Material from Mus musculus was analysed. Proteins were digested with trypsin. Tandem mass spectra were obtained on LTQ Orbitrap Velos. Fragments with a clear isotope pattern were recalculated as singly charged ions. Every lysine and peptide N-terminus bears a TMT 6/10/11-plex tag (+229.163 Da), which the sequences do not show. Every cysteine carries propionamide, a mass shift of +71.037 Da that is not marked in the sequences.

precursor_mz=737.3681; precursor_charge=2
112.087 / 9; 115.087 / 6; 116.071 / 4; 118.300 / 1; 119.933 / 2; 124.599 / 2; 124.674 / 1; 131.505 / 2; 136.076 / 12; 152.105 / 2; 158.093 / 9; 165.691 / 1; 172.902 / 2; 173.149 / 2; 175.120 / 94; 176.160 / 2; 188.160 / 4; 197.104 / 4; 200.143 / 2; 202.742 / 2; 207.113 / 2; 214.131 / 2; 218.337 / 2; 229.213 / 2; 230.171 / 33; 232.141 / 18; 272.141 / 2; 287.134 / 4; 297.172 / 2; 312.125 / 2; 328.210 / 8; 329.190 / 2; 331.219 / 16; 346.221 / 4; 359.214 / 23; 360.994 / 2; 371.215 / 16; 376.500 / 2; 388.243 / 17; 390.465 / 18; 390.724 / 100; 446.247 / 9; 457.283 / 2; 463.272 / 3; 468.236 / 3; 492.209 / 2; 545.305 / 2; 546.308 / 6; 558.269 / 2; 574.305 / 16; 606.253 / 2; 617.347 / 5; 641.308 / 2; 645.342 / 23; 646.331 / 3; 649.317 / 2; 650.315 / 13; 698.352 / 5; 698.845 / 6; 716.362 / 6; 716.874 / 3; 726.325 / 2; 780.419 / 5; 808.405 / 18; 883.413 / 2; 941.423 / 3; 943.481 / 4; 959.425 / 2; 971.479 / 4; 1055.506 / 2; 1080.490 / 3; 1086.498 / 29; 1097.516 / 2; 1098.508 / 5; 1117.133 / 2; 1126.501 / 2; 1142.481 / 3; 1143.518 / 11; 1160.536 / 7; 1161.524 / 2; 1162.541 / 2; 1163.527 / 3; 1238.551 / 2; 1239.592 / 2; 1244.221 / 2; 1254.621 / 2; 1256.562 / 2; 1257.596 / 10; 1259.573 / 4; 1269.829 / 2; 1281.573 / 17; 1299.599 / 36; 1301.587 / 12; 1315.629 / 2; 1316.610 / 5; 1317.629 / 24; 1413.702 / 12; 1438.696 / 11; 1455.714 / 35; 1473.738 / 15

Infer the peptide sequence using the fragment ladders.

The precursor m/z of 737.3681 at charge 2+ translates to a neutral mass of 1472.722 Da.

y ions in order from the C-terminus, measured from water plus a proton (19.018):
y1 175.120: +156.102 = R
y2 331.219: +156.099 = R
y3 388.243: +57.024 = G
Intact peptide (MH+) less the final y ion: 1085.49 = a stretch that the mass alone does not identify

The b series is read from the N-terminus and starts from a proton (1.007):
b1 359.214: +358.207 = E with the terminal +229.16
b2 446.247: +87.033 = S
b3 574.305: +128.058 = Q
b4 645.342: +71.037 = A
b5 808.405: +163.063 = Y
b6 971.479: +163.074 = Y
b7 1086.498: +115.019 = D
b8 1143.518: +57.020 = G
Interval from the last b ion to the full peptide (MH+ less H2O): 312.20 = perhaps R + R

Answer: the peptide is ESQAYYDGRR, with calculated mass 1472.721 Da.

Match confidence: 99%
Matched peaks:
- imm. R-NH3, 112.087
- imm. Y, 136.076
- y(1)-NH3, 158.093
- y(1), 175.120
- internal-GR, 214.131
- cleaved tag, 230.171
- internal-SQA, 287.134
- y(2), 331.219
- b(1), 359.214
- y(3)-NH3, 371.215
- y(3), 388.243
- b(2), 446.247
- a(3), 546.308
- y(9)^2, 558.269
- b(3), 574.305
- a(4), 617.347
- b(9)-H2O^2, 641.308
- b(4), 645.342
- b(9)^2, 650.315
- b(5), 808.405
- y(7)-NH3, 883.413
- a(6), 943.481
- b(6), 971.479
- b(7), 1086.498
- y(9)-H2O, 1097.516
- y(9)-NH3, 1098.508
- b(8)-NH3, 1126.501
- b(8), 1143.518
- precursor, 1473.738